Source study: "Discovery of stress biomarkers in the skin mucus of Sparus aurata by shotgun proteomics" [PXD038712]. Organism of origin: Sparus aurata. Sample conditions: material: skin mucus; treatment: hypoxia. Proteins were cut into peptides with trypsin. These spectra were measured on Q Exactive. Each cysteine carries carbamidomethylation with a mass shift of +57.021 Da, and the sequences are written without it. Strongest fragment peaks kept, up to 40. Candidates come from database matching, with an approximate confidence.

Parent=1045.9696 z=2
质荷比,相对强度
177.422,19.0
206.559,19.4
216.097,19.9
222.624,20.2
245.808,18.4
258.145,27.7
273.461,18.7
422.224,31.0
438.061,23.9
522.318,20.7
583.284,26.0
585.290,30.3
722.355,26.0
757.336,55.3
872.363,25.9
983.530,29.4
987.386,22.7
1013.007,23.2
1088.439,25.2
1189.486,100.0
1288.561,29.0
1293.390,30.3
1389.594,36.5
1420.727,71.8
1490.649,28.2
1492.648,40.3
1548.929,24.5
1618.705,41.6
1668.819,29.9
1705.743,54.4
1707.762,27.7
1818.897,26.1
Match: SGIQSGATTVTTDDGDYSTSK [very strong, 99%]
Mods: none; Monoisotopic mass: 2089.9288 Da; Explained intensity: 54%; Species: Sparus aurata; Precursor neutral mass: 2089.925 Da; Order not shown by the fragments: S1-I3, G6-A7, G15-D16, S18-K21
Ion assignments: 216.097 = internal-QS | 258.145 = b3+ | 422.224 = y4+ | 583.284 = b7-H2O+ | 585.290 = y5+ | 757.336 = y7+ | 872.363 = y8+ | 987.386 = y9+ | 1088.439 = y10+ | 1189.486 = y11+ | 1288.561 = y12+ | 1389.594 = y13+ | 1490.649 = y14+ | 1618.705 = y16+ | 1705.743 = y17+